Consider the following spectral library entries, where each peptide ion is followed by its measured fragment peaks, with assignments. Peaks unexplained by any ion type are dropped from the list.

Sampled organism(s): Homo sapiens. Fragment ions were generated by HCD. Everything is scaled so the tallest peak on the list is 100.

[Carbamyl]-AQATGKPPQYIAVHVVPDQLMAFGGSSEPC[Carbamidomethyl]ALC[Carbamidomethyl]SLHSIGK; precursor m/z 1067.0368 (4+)
186.124; 6 (y2-H2O)
200.103; 6 (QA internal)
204.134; 19 (y2)
243.109; 25 (b2)
258.090; 6 (PC[Carbamidomethyl] internal)
287.171; 7 (TGK internal)
314.146; 31 (b3)
317.218; 7 (y3)
329.126; 8 (PC[Carbamidomethyl]A internal)
341.145; 16 (PDQ internal)
397.182; 6 (b4-H2O)
404.250; 23 (y4)
415.194; 23 (b4)
454.211; 13 (b5-H2O)
541.310; 22 (y5)
543.274; 6 (b10^2+)
600.314; 6 (b6)
656.308; 9 (PDQLMA internal)
671.833; 71 (y12^2+)
719.718; 10 (b20^3+)
727.347; 7 (y13-H2O^2+)
741.426; 11 (y7)
753.397; 32 (b14^2+)
763.402; 6 (b21^3+)
802.932; 23 (b15^2+)
852.466; 58 (b16^2+)
901.459; 20 (y8)
953.954; 7 (y18^2+)
958.503; 9 (b18^2+)
1014.532; 14 (y9)
1022.536; 46 (b19^2+)
1062.771; 15 (precursor-NH3^4+)
1063.018; 8 (precursor-NH3^4+ M+1)
1079.078; 29 (b20^2+)
1079.574; 42 (b20^2+ M+1)
1085.573; 13 (y10)
1144.594; 16 (b21^2+)
1180.112; 18 (b22^2+)
1222.601; 9 (y34^3+)
1245.617; 9 (y11)
1269.657; 6 (b12)
1281.601; 22 (y24^2+)
1331.120; 9 (y25^2+)
1331.633; 19 (y25^2+ M+1)
1342.658; 100 (y12)
1368.726; 14 (b13)
1453.693; 8 (y13-H2O)
1462.234; 10 (b28^2+)
1462.724; 19 (b28^2+ M+1)
1471.725; 11 (y13)
1558.735; 14 (y14)
1645.784; 8 (y15)
1646.785; 9 (y15 M+1)
1702.797; 6 (y16)
1759.818; 23 (y17)
1906.888; 8 (y18)
1907.897; 10 (y18 M+1)
1977.902; 7 (y19)
Reliability: 99%

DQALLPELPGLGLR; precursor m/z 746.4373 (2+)
175.120; 2 (y1)
185.130; 2 (AL internal)
226.084; 1 (b2-H2O)
227.068; 2 (b2-NH3)
227.104; 2 (PE internal)
244.095; 23 (b2)
297.122; 2 (b3-H2O)
298.104; 2 (b3-NH3)
298.215; 1 (ALL internal)
313.189; 1 (QAL internal)
315.132; 51 (b3)
340.189; 2 (LPE internal)
400.222; 5 (a4)
410.205; 1 (b4-H2O)
411.190; 3 (b4-NH3)
428.217; 23 (b4)
476.289; 3 (y9^2+)
513.308; 2 (a5)
523.292; 2 (b5-H2O)
524.277; 1 (b5-NH3)
541.302; 5 (b5)
595.361; 1 (y6-NH3)
612.387; 9 (y6)
725.472; 8 (y7)
854.516; 2 (y8)
934.549; 1 (y9-NH3)
951.569; 100 (y9)
1064.654; 20 (y10)
1177.738; 5 (y11)
1248.778; 3 (y12)
Reliability: 99%

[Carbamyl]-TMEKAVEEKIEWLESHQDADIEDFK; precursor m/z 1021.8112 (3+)
110.072; 22 (Imm-H)
120.081; 23 (Imm-F)
129.102; 23 (y1-H2O)
130.087; 13 (y1-NH3)
147.113; 29 (y1)
159.092; 19 (Imm-W)
276.172; 6 (y2-H2O)
294.181; 100 (y2)
300.157; 16 (AVE internal)
409.212; 21 (y3)
538.252; 7 (y4)
609.277; 23 (y10^2+)
651.333; 28 (y5)
652.785; 20 (y11^2+)
766.366; 6 (y6)
837.404; 18 (y7)
952.413; 24 (y8)
983.477; 5 (b16-H2O^2+)
1015.814; 5 (precursor-H2O^3+)
1016.149; 23 (precursor-NH3^3+)
1080.494; 16 (y9)
1089.528; 5 (b9)
1114.019; 13 (b18^2+)
1149.547; 6 (b19^2+)
1207.066; 19 (b20^2+)
1217.561; 21 (y10)
1218.573; 23 (y10 M+1)
1304.598; 17 (y11)
1331.653; 25 (b11)
1385.629; 41 (b23^2+)
1630.842; 7 (b13)
1759.881; 16 (b14)
Reliability: 90%
Alternatives: TMEKAVEEK[Carbamyl]IEWLESHQDADIEDFK (prob. 5%)